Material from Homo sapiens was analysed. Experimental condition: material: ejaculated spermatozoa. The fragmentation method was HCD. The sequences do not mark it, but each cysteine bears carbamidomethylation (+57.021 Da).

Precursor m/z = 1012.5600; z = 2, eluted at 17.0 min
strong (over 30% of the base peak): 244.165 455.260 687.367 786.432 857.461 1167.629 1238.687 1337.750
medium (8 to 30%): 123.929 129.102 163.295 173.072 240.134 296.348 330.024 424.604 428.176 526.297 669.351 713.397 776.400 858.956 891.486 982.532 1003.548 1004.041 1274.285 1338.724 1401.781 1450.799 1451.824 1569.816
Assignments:
- y1-18, 129.102
- y2, 244.165
- b4-18, 428.176
- y4, 455.260
- y5, 526.297
- b6-18, 669.351
- b6, 687.367
- b7, 786.432
- b8, 857.461
- y9, 982.532
- precursor-18^2, 1003.548
- precursor-17^2, 1004.041
- y11, 1167.629
- y12, 1238.687
- y13, 1337.750
Rank 1: SQTEKLVAGKSQIQAPNPK (90%)
Modified residues: none | Molecular formula: C87H150N26O29 | Precursor error: -0.4 ppm | Protein: Semenogelin-1 (SEMG1, P04279) | Location: 376-394